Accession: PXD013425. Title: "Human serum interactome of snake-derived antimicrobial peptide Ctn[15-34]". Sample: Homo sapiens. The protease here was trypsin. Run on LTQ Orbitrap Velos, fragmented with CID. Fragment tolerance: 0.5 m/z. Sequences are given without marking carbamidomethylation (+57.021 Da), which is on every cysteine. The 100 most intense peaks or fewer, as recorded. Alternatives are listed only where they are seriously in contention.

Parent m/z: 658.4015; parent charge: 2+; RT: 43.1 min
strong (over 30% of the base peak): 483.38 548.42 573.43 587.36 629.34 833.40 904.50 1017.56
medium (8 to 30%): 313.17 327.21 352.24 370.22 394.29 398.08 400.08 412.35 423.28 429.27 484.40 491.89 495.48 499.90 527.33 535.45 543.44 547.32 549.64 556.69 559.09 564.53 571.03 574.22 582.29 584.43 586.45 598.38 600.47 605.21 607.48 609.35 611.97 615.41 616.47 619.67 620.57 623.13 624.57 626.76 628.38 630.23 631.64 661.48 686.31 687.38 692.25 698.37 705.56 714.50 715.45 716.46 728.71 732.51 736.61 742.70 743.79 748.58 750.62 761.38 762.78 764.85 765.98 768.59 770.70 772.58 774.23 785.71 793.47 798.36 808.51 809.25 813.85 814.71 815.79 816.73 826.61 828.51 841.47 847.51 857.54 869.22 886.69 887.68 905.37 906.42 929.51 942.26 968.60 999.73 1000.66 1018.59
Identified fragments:
548.42 → y5
661.48 → y6
732.51 → y7
833.40 → y8
904.50 → y9
1017.56 → y10
573.43 → y11²⁺
412.35 → b4
483.38 → b5
584.43 → b6
768.59 → b8
968.60 → b10
394.29 → b4-H2O
484.40 → b5 M+1
905.37 → y9 M+1
1018.59 → y10 M+1
Putative peptide: GLKLATALSLSNK (confidence 99%)
PTMs: none; Molecular formula: C58H106N16O18; Calculated mass: 1314.7871 Da; Precursor error: +1.0 ppm; Intensity explained: 33%; Cleavages seen: 8 of 12; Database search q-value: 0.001; Precursor neutral mass: 1314.788 Da; Residues whose order the peaks leave open: G1-L2, S9-L10, S11-K13